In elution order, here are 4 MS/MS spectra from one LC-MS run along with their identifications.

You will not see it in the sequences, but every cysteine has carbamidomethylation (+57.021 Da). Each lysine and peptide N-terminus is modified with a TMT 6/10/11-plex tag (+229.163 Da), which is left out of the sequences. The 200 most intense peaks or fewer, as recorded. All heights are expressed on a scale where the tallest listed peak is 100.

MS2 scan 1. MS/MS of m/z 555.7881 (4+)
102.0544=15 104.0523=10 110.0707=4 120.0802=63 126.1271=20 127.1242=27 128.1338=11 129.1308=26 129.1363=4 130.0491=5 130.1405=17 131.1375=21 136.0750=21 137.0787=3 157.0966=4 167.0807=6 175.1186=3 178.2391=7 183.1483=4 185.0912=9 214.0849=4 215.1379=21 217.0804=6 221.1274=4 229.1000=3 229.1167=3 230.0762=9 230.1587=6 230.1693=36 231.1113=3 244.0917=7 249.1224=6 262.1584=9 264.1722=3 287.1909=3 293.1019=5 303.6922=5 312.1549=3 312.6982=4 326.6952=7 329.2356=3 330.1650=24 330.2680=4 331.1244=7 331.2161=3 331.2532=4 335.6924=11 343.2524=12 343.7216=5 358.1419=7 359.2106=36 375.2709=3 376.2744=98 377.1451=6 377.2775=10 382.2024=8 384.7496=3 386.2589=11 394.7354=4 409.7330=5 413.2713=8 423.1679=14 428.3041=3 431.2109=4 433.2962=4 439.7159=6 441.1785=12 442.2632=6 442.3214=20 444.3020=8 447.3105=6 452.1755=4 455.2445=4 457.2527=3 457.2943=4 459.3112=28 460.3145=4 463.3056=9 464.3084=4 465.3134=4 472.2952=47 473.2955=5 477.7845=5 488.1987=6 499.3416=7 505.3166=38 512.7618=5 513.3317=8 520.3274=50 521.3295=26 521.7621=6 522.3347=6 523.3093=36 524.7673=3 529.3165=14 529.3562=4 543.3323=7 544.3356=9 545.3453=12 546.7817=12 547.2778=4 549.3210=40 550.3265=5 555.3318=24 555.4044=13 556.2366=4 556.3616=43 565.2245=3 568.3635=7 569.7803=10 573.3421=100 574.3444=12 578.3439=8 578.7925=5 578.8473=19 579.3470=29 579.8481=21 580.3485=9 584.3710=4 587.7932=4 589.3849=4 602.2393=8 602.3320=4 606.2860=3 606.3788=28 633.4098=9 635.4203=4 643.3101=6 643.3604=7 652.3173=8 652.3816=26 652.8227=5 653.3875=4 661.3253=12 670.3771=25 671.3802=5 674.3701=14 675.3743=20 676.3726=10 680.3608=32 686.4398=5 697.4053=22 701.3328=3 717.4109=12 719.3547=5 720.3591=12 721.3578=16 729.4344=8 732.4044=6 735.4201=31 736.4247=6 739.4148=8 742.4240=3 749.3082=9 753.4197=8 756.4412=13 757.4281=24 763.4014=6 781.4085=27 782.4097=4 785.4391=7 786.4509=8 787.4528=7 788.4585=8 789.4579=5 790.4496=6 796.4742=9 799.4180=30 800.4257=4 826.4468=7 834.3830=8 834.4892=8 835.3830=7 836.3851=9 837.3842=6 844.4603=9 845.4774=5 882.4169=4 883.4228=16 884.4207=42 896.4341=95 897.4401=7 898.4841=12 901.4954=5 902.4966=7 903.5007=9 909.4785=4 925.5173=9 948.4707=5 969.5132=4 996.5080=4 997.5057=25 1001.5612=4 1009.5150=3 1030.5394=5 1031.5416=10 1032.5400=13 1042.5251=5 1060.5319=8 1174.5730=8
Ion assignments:
  102.0544 E immonium
  104.0523 M immonium
  120.0802 F immonium
  126.1271 tag reporter
  127.1242 tag reporter
  128.1338 tag reporter
  129.1308 tag reporter
  129.1363 tag reporter
  130.1405 tag reporter
  131.1375 tag reporter
  230.1587 y2-64^2+
  230.1693 intact tag
  262.1584 y2^2+
  303.6922 y3-64^2+
  331.1244 internal TDN
  331.2161 a1
  335.6924 y3^2+
  359.2106 b1
  376.2744 y1
  377.1451 internal DNF
  377.2775 y1 iso1
  444.3020 a2
  459.3112 y2-64
  460.3145 y2-64 iso1
  472.2952 b2
  473.2955 b2 iso1
  488.1987 internal PSSTD
  523.3093 y2
  545.3453 a3
  573.3421 b3
  574.3444 b3 iso1
  602.2393 internal PSSTDN
  606.3788 y3-64
  652.3816 b4-18
  653.3875 b4-18 iso1
  670.3771 y3
  671.3802 y3 iso1
  729.4344 a5
  735.4201 y4-64
  736.4247 y4-64 iso1
  739.4148 b5-18
  757.4281 b5
  781.4085 y4-18
  782.4097 y4-18 iso1
  799.4180 y4
  800.4257 y4 iso1
  826.4468 b6-18
  834.4892 y5-64
  844.4603 b6
  898.4841 y5
  1032.5400 a8
  1042.5251 b8-18
  1060.5319 b8
  1174.5730 b9
Interpretation: ELTPSSTDNFVEFM[Oxidation]K with an M+1 precursor (confidence 0.99)
Species: Felis catus

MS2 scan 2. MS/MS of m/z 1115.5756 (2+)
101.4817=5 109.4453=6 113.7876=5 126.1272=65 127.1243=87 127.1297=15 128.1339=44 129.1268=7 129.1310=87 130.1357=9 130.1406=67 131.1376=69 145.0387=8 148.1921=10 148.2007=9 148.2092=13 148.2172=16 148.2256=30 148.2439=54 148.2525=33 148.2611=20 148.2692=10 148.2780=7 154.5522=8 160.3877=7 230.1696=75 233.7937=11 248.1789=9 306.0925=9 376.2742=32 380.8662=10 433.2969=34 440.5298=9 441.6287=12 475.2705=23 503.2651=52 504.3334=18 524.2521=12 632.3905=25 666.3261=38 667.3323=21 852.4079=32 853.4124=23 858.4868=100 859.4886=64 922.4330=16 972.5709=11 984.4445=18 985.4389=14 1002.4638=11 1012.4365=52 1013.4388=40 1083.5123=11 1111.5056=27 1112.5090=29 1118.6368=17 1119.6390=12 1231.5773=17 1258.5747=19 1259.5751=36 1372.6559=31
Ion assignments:
  126.1272 tag reporter
  127.1243 tag reporter
  127.1297 tag reporter
  128.1339 tag reporter
  129.1268 tag reporter
  129.1310 tag reporter
  130.1357 tag reporter
  130.1406 tag reporter
  131.1376 tag reporter
  230.1696 intact tag
  376.2742 y1
  433.2969 y2
  475.2705 a3
  503.2651 b3
  504.3334 y3
  632.3905 y4
  666.3261 b4
  667.3323 b4 iso1
  852.4079 b5
  853.4124 b5 iso1
  858.4868 y6
  859.4886 y6 iso1
  984.4445 a6
  1012.4365 b6
  1013.4388 b6 iso1
  1083.5123 a7
  1111.5056 b7
  1112.5090 b7 iso1
  1118.6368 y8
  1119.6390 y8 iso1
  1258.5747 b8
  1259.5751 b8 iso1
Interpretation: SGEYWCVFLPEQAGK with an M+1 precursor (confidence 0.99)

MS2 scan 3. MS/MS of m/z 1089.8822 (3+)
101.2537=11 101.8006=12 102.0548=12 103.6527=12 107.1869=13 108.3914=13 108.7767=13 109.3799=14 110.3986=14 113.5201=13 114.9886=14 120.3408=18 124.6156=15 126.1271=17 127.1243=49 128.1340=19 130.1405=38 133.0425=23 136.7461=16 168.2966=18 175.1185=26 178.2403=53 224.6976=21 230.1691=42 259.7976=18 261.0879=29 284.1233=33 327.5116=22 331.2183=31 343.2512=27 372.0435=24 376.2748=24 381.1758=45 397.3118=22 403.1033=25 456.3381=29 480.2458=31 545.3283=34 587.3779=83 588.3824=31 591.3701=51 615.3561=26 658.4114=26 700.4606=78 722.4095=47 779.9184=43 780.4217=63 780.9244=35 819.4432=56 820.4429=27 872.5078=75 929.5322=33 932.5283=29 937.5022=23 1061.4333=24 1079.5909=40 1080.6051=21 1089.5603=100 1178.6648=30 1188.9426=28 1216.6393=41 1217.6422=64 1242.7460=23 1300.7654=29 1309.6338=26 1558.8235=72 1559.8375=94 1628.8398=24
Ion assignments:
  102.0548 E immonium
  126.1271 tag reporter
  127.1243 tag reporter
  128.1340 tag reporter
  130.1405 tag reporter
  133.0425 C(cam) immonium
  175.1185 y1
  230.1691 intact tag
  284.1233 internal PAD
  343.2512 b1
  381.1758 internal PPAD
  456.3381 b2
  480.2458 internal PPADV
  587.3779 b3
  588.3824 b3 iso1
  615.3561 y6
  700.4606 b4
  779.9184 y15^2+
  780.4217 y15^2+ iso1
  780.9244 y15^2+ iso2
  819.4432 y8
  820.4429 y8 iso1
  872.5078 b6
  929.5322 b7
  932.5283 y9
  1079.5909 y10
  1178.6648 y11
  1216.6393 b10
  1217.6422 b10 iso1
  1558.8235 y15
  1559.8375 y15 iso1
Interpretation: IIMIGDGATDMEACPPADVFIGFGGNVIR with an M+2 precursor (confidence 0.99)
Species: Felis catus

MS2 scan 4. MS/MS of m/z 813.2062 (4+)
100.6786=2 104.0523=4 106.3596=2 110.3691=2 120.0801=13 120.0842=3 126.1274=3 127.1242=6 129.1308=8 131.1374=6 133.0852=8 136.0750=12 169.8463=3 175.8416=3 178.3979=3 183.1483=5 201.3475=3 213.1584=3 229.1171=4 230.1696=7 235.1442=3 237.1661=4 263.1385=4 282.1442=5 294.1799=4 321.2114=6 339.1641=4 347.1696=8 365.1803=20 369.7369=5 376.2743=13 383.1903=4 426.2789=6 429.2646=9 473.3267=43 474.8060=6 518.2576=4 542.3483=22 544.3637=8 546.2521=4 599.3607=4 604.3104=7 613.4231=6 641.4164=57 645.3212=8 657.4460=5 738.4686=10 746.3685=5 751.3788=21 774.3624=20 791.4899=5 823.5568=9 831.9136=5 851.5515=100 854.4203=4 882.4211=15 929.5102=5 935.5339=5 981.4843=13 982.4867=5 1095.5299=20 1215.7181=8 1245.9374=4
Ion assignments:
  104.0523 M immonium
  120.0801 F immonium
  126.1274 tag reporter
  127.1242 tag reporter
  129.1308 tag reporter
  131.1374 tag reporter
  136.0750 Y immonium
  230.1696 intact tag
  237.1661 y2^2+
  376.2743 y1
  473.3267 y2
  544.3637 y3
  604.3104 b4
  657.4460 y4
  751.3788 b5
  854.4203 a6
  882.4211 b6
  935.5339 y6
  981.4843 b7
  982.4867 b7 iso1
  1095.5299 b8
Interpretation: DTSAFMVNPLTAQGVAVVIVAYDIAPK with an M+1 precursor (confidence 0.90)
Species: Felis catus

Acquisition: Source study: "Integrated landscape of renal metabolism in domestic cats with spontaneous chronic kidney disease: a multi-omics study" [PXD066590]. Sample: Felis catus. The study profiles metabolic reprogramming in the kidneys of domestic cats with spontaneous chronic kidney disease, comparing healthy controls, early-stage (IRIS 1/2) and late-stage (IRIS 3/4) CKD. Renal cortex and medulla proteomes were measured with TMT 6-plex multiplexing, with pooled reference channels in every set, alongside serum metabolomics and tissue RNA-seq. The sample: material: kidney cortex. Digested with trypsin. Mass spectrometer used: Orbitrap Fusion Lumos.